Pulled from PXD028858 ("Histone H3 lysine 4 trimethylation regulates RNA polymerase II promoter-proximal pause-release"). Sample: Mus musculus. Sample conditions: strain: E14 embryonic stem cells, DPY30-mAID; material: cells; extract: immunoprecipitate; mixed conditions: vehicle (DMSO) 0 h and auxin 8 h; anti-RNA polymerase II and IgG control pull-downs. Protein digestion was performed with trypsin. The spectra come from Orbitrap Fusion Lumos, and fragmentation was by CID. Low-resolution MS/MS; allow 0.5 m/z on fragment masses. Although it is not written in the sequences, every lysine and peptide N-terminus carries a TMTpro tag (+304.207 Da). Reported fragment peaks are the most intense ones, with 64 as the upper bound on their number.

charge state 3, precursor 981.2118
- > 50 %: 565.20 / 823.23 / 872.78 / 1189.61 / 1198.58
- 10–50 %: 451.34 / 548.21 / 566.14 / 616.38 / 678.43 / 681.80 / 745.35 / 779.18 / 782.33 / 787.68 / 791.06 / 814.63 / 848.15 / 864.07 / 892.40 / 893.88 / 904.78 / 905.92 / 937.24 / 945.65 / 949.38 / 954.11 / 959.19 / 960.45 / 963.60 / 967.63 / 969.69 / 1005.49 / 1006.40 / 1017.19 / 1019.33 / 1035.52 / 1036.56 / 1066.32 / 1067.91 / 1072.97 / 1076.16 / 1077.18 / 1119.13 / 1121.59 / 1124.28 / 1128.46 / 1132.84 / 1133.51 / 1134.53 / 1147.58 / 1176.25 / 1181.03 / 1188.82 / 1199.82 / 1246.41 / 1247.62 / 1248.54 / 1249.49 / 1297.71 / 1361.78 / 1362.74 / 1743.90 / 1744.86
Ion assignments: 451.34 is y1, 548.21 is y2-NH3, 565.20 is y2, 566.14 is y2 iso1, 616.38 is b3, 678.43 is y3, 745.35 is b4, 787.68 is b11²⁺, 791.06 is y11²⁺, 823.23 is b12²⁺, 848.15 is y12²⁺, 872.78 is b13²⁺, 892.40 is b5, 904.78 is y13²⁺, 954.11 is b14²⁺, 1005.49 is b6, 1006.40 is b6 iso1, 1035.52 is y6, 1076.16 is b16²⁺, 1132.84 is b17²⁺, 1133.51 is b7, 1134.53 is b7 iso1, 1189.61 is b18²⁺, 1198.58 is y7, 1246.41 is b19²⁺, 1247.62 is b8, 1248.54 is b8 iso1, 1297.71 is y8, 1361.78 is b9, 1362.74 is b9 iso1, 1743.90 is b13, 1744.86 is b13 iso1
Proposed peptides:
#1 IVVEFLQNNPDAVYEDLINK, 0.99
PTMs: only the fixed ones
Molecular formula: C122[13C]14H215N27[15N]4O40
Calculated monoisotopic mass: 2940.6094 Da
Bonds covered: 15 of 19
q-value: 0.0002
Protein: DNA (cytosine-5)-methyltransferase 1 (Dnmt1, P13864)
Protein's organism: Mus musculus
Precursor neutral mass: 2940.614 Da
Order not fixed by the main ion series: I1-V3, P10-D11, E15-D16